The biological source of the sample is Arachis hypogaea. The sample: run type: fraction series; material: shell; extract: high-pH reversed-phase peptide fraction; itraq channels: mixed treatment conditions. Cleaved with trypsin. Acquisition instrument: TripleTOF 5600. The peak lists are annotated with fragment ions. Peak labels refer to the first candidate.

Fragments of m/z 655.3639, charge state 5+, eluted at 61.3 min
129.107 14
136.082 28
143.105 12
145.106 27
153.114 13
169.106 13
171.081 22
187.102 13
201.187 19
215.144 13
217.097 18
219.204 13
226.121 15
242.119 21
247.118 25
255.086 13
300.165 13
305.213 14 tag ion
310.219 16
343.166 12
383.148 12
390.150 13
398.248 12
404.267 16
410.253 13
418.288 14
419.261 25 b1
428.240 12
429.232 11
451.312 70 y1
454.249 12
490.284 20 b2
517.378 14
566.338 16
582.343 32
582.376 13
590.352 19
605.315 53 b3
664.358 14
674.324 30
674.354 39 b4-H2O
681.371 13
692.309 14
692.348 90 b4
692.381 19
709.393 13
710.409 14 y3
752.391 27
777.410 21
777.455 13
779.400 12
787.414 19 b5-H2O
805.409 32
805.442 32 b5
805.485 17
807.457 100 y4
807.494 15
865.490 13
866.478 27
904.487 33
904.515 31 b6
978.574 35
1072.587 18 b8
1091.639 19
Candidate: (itraq8)-NADSIVPAIQGVDALIILTSAVPQMK(itraq8) (90%)
Modified residues: an iTRAQ 8-plex tag on the N-terminus and an iTRAQ 8-plex tag on K26; Theoretical neutral mass: 3271.8675 Da; Error: -25.8 ppm; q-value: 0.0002; Species: Arachis hypogaea